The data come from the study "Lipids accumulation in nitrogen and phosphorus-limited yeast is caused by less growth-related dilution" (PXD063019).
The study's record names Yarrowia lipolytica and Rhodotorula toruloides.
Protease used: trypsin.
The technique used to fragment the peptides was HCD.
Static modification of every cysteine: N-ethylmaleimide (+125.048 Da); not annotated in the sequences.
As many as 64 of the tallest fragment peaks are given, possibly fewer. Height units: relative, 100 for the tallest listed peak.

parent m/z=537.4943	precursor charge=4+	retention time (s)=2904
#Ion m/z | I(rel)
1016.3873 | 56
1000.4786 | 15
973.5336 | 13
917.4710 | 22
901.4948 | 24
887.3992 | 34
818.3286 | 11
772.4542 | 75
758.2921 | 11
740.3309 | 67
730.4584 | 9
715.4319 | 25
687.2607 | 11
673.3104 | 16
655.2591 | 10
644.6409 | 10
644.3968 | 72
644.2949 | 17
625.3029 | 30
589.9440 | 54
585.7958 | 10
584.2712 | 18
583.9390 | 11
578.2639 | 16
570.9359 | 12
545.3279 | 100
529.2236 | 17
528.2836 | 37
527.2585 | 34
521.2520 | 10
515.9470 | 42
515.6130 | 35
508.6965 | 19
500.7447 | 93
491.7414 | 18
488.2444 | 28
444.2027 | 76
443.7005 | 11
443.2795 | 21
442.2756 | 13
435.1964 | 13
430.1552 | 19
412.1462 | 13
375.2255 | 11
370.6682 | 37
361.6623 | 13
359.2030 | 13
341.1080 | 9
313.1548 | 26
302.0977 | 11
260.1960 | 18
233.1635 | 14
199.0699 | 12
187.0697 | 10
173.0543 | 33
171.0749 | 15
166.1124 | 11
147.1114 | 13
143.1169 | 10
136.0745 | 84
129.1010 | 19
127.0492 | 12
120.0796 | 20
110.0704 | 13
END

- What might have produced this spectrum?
  ESYGMHASNGILFN[Deamidated]HESPR
Reliability: 99%

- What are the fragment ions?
  * 110.0704 = immonium H
* 120.0796 = immonium F
* 136.0745 = immonium Y
* 199.0699 = b2-H2O
* 313.1548 = y5++
* 359.2030 = y3
* 361.6623 = y6-H2O++
* 370.6682 = y6++
* 435.1964 = y7-H2O++
* 444.2027 = y7++
* 488.2444 = y4
* 491.7414 = y8-H2O++
* 500.7447 = y8++
* 508.6965 = b10-H2O++
* 527.2585 = y14+++
* 570.9359 = y15+++
* 585.7958 = y10++
* 589.9440 = y16+++
* 625.3029 = y5
* 644.2949 = y17+++
* 673.3104 = y18+++
* 740.3309 = y6
* 758.2921 = b7-H2O
* 887.3992 = y7
* 1000.4786 = y8
* 1016.3873 = b10-H2O

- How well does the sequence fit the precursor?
  The calculated m/z is 537.4957, so the error is -2.7 ppm.

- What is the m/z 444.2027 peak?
  m/z 444.2027 corresponds to y7++, i.e. the last 7 residues (FNHESPR), charge 2+.

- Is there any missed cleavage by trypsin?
  Missed sites: 0.

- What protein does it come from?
  GDP-mannose 4,6 dehydratase (Rt10032_c02g1078, A0A511K9P0, Rhodotorula toruloides), residues 221 to 239; number of other genes with the same peptide: 2.